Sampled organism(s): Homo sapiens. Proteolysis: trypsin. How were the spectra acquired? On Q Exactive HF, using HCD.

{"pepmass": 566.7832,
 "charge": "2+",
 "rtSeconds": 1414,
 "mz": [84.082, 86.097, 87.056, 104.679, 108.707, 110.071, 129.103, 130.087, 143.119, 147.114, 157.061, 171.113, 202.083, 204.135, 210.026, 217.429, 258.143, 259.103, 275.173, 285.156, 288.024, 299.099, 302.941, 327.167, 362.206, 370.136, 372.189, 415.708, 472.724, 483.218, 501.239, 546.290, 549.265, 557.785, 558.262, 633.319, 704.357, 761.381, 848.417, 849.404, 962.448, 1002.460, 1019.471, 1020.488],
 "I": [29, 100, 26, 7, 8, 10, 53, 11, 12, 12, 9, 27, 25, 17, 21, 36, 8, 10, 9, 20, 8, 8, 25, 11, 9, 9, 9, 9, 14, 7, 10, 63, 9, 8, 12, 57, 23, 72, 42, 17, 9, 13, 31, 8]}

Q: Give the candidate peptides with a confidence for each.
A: {"LGNSGASPSSAGK": "99%"}

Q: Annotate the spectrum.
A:
m/z 84.082: immonium K-NH3
m/z 86.097: immonium L/I
m/z 87.056: immonium N
m/z 129.103: y1-H2O
m/z 130.087: y1-NH3
m/z 143.119: a2
m/z 147.114: y1
m/z 171.113: b2
m/z 202.083: int(NS)
m/z 204.135: y2
m/z 258.143: y3-NH3
m/z 259.103: int(GNS)
m/z 275.173: y3
m/z 285.156: b3
m/z 362.206: y4
m/z 372.189: b4
m/z 415.708: y10-H2O 2+
m/z 472.724: y11-H2O 2+
m/z 483.218: b6-NH3
m/z 501.239: y12-H2O 2+
m/z 546.290: y6
m/z 557.785: precursor-H2O 2+
m/z 558.262: precursor-NH3 2+
m/z 633.319: y7
m/z 704.357: y8
m/z 761.381: y9
m/z 848.417: y10
m/z 962.448: y11
m/z 1002.460: y12-NH3
m/z 1019.471: y12

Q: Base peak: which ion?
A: Ion immonium L/I is the peak at m/z 86.097: the immonium ion of leucine or isoleucine.

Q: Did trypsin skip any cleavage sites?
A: It has none.

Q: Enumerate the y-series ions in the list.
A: y1, y2, y3, y4, y6, y7, y8, y9, y10, y11 and y12.